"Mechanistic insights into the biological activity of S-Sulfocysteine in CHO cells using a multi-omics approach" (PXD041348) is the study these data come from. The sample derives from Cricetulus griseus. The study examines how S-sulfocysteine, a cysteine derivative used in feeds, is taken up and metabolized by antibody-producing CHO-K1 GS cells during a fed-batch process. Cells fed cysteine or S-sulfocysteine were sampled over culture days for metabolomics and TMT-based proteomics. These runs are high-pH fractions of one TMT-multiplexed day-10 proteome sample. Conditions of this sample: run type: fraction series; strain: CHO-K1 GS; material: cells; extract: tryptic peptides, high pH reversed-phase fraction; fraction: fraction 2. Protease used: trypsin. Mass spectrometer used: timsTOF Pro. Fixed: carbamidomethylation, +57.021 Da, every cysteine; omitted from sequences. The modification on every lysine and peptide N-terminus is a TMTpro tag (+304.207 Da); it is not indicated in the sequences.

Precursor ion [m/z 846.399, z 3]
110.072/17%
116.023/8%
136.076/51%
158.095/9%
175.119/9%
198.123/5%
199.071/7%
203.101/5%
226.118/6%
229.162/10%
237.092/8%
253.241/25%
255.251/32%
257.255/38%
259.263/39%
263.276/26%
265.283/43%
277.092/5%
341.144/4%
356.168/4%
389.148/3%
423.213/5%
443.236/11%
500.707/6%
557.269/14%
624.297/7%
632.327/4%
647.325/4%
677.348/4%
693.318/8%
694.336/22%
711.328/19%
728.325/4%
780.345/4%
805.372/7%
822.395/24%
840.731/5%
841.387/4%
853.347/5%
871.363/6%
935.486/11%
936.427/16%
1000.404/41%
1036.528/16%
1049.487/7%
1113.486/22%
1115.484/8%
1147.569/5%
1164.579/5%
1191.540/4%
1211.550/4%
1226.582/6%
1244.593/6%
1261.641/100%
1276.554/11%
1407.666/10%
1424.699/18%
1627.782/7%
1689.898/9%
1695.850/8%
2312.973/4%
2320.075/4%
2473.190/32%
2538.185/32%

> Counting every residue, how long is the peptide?
Its length is 19 residues.

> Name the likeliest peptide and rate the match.
DM[+15.9949]GSCEIYPQTIQHNPNGR
How sure: 0.99

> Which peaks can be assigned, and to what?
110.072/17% immonium H
116.023/8% none
136.076/51% immonium Y
158.095/9% y1-NH3
175.119/9% y1
198.123/5% int. PQ-CO
199.071/7% none
203.101/5% none
226.118/6% int. PQ
229.162/10% none
237.092/8% none
253.241/25% none
255.251/32% none
257.255/38% none
259.263/39% none
263.276/26% none
265.283/43% none
277.092/5% none
341.144/4% none
356.168/4% none
389.148/3% none
423.213/5% none
443.236/11% y4
500.707/6% none
557.269/14% none
624.297/7% b3
632.327/4% none
647.325/4% none
677.348/4% none
693.318/8% b4-H2O
694.336/22% y6
711.328/19% b4
728.325/4% none
780.345/4% none
805.372/7% y7-NH3
822.395/24% y7
840.731/5% precursor-NH3^3
841.387/4% none
853.347/5% b5-H2O
871.363/6% b5
935.486/11% y8
936.427/16% none
1000.404/41% b6
1036.528/16% y9
1049.487/7% b7-CH4SO
1113.486/22% b7
1115.484/8% none
1147.569/5% y10-NH3
1164.579/5% y10
1191.540/4% none
1211.550/4% none
1226.582/6% none
1244.593/6% none
1261.641/100% y11
1276.554/11% b8
1407.666/10% y12-NH3
1424.699/18% y12
1627.782/7% none
1689.898/9% none
1695.850/8% none
2312.973/4% none
2320.075/4% none
2473.190/32% none
2538.185/32% none

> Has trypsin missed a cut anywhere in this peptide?
It has none.

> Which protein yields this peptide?
Coatomer subunit beta' (Copb2, A0A8C2L9G7), residues 347 to 365; the same sequence is also encoded elsewhere (other genes: 1).